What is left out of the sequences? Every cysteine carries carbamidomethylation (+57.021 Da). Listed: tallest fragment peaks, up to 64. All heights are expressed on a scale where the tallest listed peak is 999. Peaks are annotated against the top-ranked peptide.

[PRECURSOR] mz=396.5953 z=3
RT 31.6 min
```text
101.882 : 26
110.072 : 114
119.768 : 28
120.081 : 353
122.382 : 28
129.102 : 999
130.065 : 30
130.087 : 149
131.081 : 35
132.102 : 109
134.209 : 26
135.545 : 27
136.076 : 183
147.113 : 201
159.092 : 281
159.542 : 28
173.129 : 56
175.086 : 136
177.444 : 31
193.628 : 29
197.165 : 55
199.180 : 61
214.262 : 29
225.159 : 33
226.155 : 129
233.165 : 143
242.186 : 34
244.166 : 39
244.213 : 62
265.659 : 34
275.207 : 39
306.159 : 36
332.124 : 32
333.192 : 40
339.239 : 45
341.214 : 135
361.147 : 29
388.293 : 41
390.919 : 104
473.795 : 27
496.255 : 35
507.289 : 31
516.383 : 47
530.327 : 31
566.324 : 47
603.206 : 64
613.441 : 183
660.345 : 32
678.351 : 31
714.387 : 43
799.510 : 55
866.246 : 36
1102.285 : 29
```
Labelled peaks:
m/z 129.102: y1-18
m/z 120.081: imm F
m/z 159.092: imm W
m/z 147.113: y1
m/z 613.441: y5
m/z 130.087: y1-17
m/z 390.919: precursor-17^3
m/z 799.510: y6
m/z 516.383: y4
m/z 339.239: int. PKI
m/z 388.293: y3
m/z 275.207: y2
m/z 242.186: b2
m/z 225.159: b2-17
m/z 473.795: y7^2
Ranking:
#1 KLFWPKIKK (very strong, 99%)
Modified residues: none | Formula: C61H98N14O10 | Precursor error: +4.2 ppm | Cleavages seen: 7 of 8 | Protein match: Protein mono-ADP-ribosyltransferase PARP14 (PARP14, Q460N5) | Residues: 691-699 | Protein's organism: Homo sapiens | Order not shown by the fragments: K1-L2

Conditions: The sample is from Homo sapiens. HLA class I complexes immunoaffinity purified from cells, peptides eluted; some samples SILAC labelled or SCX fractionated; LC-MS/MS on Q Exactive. Sample conditions: strain: SUP-B15; material: cells; extract: HLA class I bound peptides (immunoprecipitation); method: Q Exactive. The fragments were produced by HCD.